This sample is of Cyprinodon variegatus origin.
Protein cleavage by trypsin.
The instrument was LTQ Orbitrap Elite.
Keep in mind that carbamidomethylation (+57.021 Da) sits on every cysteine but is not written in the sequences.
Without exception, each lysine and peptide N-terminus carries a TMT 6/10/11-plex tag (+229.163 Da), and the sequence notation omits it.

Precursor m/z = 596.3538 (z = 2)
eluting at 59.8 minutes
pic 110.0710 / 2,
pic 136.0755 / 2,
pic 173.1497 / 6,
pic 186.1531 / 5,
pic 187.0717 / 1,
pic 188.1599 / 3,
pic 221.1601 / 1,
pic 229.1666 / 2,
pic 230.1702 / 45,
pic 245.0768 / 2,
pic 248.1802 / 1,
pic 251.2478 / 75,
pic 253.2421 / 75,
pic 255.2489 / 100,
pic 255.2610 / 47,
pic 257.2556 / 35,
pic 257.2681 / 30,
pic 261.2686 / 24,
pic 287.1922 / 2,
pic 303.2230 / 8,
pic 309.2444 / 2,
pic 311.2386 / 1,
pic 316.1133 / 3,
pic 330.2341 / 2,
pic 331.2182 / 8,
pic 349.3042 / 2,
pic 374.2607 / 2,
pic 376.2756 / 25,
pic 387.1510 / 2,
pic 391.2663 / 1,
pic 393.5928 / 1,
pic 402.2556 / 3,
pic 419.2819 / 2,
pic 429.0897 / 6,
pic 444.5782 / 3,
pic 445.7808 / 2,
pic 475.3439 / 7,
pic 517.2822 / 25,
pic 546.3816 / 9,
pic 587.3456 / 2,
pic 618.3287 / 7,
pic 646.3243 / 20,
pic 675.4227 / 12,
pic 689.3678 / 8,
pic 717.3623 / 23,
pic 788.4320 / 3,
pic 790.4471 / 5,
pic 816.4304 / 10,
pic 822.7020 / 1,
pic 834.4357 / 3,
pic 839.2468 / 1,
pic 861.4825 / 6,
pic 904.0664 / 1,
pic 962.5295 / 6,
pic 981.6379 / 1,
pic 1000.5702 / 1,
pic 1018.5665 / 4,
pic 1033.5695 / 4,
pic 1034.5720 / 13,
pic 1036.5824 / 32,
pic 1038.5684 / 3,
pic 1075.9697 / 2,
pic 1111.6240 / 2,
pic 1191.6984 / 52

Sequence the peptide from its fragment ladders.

Since the precursor at m/z 596.3538 has charge 2+, its neutral mass is 1190.693 Da.

y ladder, read from the C-terminal end, beginning with water plus a proton (19.018):
y1 376.2756: +357.2578 = K(+229.16)
y2 475.3439: +99.0683 = V
y3 546.3816: +71.0377 = A
y4 675.4227: +129.0411 = E
y5 790.4471: +115.0244 = D
y6 861.4825: +71.0354 = A
MH+ - last y ion: 330.22 = T with the terminal +229.16

The b ladder begins at 1.007 (a proton) and is read from the N-terminus:
b1 331.2182: +330.2109 = T with the terminal +229.16
b2 402.2556: +71.0374 = A
b3 517.2822: +115.0266 = D
b4 646.3243: +129.0421 = E
b5 717.3623: +71.0380 = A
b6 816.4304: +99.0681 = V
Whole peptide (MH+, less water) minus the last b ion: 357.26 = K(+229.16)

The match is TADEAVK (calculated mass 1190.691 Da).

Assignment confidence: very strong, 99%
Matched peaks: {"y1": 376.2756, "y2": 475.3439, "y3": 546.3816, "y4": 675.4227, "y5": 790.4471, "y6": 861.4825, "b1": 331.2182, "b2": 402.2556, "b3": 517.2822, "b4": 646.3243, "b5": 717.3623, "b6": 816.4304, "a1": 303.2230, "a2": 374.2607, "a4": 618.3287, "a5": 689.3678, "a6": 788.4320, "precursor-18^2": 587.3456, "precursor": 1191.6984, "int. ADE": 316.1133, "int. ADEA": 387.1510, "intact tag": 230.1702}